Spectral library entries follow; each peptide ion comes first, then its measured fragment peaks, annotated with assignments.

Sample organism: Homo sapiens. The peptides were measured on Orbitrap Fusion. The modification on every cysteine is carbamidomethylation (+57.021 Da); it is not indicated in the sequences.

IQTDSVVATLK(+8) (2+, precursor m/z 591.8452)
x=941.5370 y=999 (y9)
x=131.1260 y=663
x=242.1521 y=526 (b2)
x=539.3680 y=491 (y5)
x=440.2961 y=448 (y4)
x=942.5140 y=446
x=369.2361 y=385
x=225.1281 y=372 (b2-NH3)
x=137.0880 y=350
x=526.4731 y=332
x=136.0701 y=321
x=185.0831 y=304
x=155.1291 y=300 (y1)
x=120.1081 y=251
x=840.5000 y=249 (y8)
x=725.4180 y=243
x=1052.5250 y=222
x=173.1141 y=221
x=268.1871 y=206
x=638.4221 y=190 (y6)
x=110.0971 y=190
x=517.4830 y=181
x=129.0960 y=180
x=286.1111 y=176
x=491.8811 y=176
x=841.4631 y=174
x=201.1401 y=168
x=385.1871 y=157
x=555.1960 y=153
x=314.1260 y=153
x=357.2081 y=150
x=540.3121 y=147
x=814.4301 y=145 (b8)
x=726.4091 y=143
x=574.2120 y=136
x=612.3801 y=132
x=141.0940 y=130
x=169.0791 y=128
x=397.2021 y=125
x=499.4821 y=123
x=613.3411 y=123
x=298.2711 y=122
x=422.2831 y=120 (y4-H2O)
x=233.1161 y=120
x=496.1851 y=119
x=885.5050 y=119
x=982.4760 y=114
x=208.0511 y=113
x=923.5421 y=112 (y9-H2O)
x=1069.5420 y=111
x=514.2911 y=110
x=243.1021 y=110
x=468.2391 y=109
x=183.0511 y=108
x=502.2570 y=105
x=656.4020 y=104
x=456.2431 y=100
x=187.0681 y=100
x=175.1010 y=100
x=563.3360 y=99
x=474.2980 y=99
x=272.1741 y=97
x=304.1500 y=97
x=503.3221 y=95
Probability: 99%